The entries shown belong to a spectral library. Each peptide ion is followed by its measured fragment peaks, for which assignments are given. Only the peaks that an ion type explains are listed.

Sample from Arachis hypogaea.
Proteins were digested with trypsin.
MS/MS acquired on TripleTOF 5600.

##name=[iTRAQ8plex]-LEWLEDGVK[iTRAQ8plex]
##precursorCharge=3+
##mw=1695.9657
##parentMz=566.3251
[159.09,77] = Imm-W
[418.29,38] = b1
[451.31,100] = y1
[547.34,87] = b2
[607.40,29] = y3
[705.43,16] = a3
[722.42,11] = y4
[733.42,34] = b3
[846.50,18] = b4
[851.47,17] = y5
Probability correct: 99%

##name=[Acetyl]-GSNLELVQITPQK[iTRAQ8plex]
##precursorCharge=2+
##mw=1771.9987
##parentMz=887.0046
[301.11,59] = b3
[414.20,89] = b4
[451.32,32] = y1
[526.22,13] = b5-NH3
[543.24,100] = b5
[579.38,13] = y2
[638.32,10] = b6-H2O
[639.30,13] = b6-NH3
[656.33,45] = b6
[676.42,100] = y3
[755.38,29] = b7
[777.48,88] = y4
[890.55,27] = y5
[1001.61,17] = y6-NH3
[1018.63,23] = y6
[1117.68,14] = y7
Probability correct: 99%

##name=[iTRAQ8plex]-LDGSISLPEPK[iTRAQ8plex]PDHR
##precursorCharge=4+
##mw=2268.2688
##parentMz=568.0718
[110.07,34] = Imm-H
[175.12,37] = y1
[312.18,100] = y2
[418.29,39] = b1
[524.26,21] = y4
[533.32,40] = b2
[590.35,11] = b3
[659.36,31] = b4-H2O
[677.37,47] = b4
[859.50,17] = b6-H2O
[877.49,10] = b6
[1053.61,11] = y6
[1279.70,31] = y8
Probability correct: 99%